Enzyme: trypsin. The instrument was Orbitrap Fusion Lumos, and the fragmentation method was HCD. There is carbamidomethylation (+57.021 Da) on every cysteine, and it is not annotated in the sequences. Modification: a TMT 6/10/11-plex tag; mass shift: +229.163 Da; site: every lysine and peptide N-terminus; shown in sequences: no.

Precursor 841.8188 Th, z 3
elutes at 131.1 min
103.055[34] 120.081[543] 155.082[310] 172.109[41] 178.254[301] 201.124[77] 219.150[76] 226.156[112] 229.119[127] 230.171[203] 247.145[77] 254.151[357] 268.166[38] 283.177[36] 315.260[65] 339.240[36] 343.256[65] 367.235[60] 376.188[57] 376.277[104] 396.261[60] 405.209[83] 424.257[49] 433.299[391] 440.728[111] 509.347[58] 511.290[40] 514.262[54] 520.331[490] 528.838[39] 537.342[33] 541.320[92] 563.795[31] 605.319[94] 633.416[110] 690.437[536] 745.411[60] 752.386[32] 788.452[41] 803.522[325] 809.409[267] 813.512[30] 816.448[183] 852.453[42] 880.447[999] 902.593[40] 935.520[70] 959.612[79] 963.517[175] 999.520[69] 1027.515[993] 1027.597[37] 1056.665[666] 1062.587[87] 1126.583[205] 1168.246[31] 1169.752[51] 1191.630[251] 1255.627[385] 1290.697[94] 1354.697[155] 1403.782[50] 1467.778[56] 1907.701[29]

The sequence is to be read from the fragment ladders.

Neutral mass 2522.435 Da (precursor m/z 841.8188, 3+).

y series from the C-terminal end, starting value H2O + H+ (19.018):
y1 376.277: +357.259 = K(+229.16)
y2 433.299: +57.022 = G
y3 520.331: +87.032 = S
y4 633.416: +113.085 = L/I
y5 690.437: +57.021 = G
y6 803.522: +113.085 = L/I
y7 902.593: +99.071 = V
y8 959.612: +57.019 = G
y9 1056.665: +97.053 = P
y10 1169.752: +113.087 = L/I
Remaining mass between the last y ion and MH+: 1353.69 = a gap, not read here

Start at 1.007 (a proton) and follow the b series from the N-terminus:
b1 343.256: +342.249 = L/I with the terminal +229.16
b3 605.319: +262.063 = maybe D + M(+15.99), or M + M; order not shown
b4 752.386: +147.067 = F
b5 809.409: +57.023 = G
b6 880.447: +71.038 = A
b7 1027.515: +147.068 = F
b8 1126.583: +99.068 = V
b9 1255.627: +129.044 = E
b10 1354.697: +99.070 = V
b11 1467.778: +113.081 = L/I

These steps get as far as L(262.063 Da)FGAFVEVLPGVLGLSGK, leaving the gaps open. L = Leu or Ile.

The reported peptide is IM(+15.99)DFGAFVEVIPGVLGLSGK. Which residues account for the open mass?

The gap of 262.063 is M(+15.99)D, calculated 262.062.
Peptide mass: 2522.422 Da (calculated).

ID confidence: 99%
Peak assignments: 120.081 Imm-F, 155.082 PG internal, 201.124 LS internal, 219.150 FV-CO internal, 229.119 VE internal, 230.171 cleaved tag, 247.145 FV internal, 254.151 PGV internal, 268.166 IPG internal, 315.260 a1, 343.256 b1, 367.235 VIPG internal, 376.188 FVE internal, 376.277 y1, 424.257 PGVLG internal, 433.299 y2, 520.331 y3, 528.838 y9++, 537.342 PGVLGL internal, 541.320 b3-CH4SO, 605.319 b3, 633.416 y4, 690.437 y5, 745.411 b5-CH4SO, 752.386 b4, 803.522 y6, 809.409 b5, 816.448 b6-CH4SO, 852.453 a6, 880.447 b6, 902.593 y7, 959.612 y8, 963.517 b7-CH4SO, 999.520 a7, 1027.515 b7, 1056.665 y9, 1062.587 b8-CH4SO, 1126.583 b8, 1169.752 y10, 1191.630 b9-CH4SO, 1255.627 b9, 1290.697 b10-CH4SO, 1354.697 b10, 1403.782 b11-CH4SO, 1467.778 b11